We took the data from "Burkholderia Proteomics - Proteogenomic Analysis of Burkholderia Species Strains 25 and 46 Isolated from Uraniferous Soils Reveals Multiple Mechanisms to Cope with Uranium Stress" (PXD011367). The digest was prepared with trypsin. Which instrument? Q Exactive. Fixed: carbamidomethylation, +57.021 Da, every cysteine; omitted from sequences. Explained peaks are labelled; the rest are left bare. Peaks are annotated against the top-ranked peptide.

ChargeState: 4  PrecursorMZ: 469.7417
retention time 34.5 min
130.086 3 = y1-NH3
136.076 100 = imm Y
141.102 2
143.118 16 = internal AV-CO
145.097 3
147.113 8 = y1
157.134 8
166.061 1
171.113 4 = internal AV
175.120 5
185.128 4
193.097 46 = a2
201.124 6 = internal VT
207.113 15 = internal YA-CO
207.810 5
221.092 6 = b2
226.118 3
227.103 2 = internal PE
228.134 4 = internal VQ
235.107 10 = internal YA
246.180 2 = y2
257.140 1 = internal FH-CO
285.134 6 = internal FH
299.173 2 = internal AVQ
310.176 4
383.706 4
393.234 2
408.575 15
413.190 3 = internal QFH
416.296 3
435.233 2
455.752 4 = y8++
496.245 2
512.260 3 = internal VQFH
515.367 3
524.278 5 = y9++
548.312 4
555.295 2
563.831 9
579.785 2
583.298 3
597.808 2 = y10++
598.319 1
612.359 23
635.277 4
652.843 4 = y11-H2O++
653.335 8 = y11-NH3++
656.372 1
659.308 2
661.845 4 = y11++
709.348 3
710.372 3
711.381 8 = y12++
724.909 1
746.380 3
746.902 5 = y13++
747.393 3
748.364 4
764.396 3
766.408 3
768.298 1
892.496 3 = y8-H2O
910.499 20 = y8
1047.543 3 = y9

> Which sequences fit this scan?
#1 GYYAVQFHPEVTHTVK	firm

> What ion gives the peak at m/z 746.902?
m/z 746.902: y13++, the last 13 residues (AVQFHPEVTHTVK), charge 2+.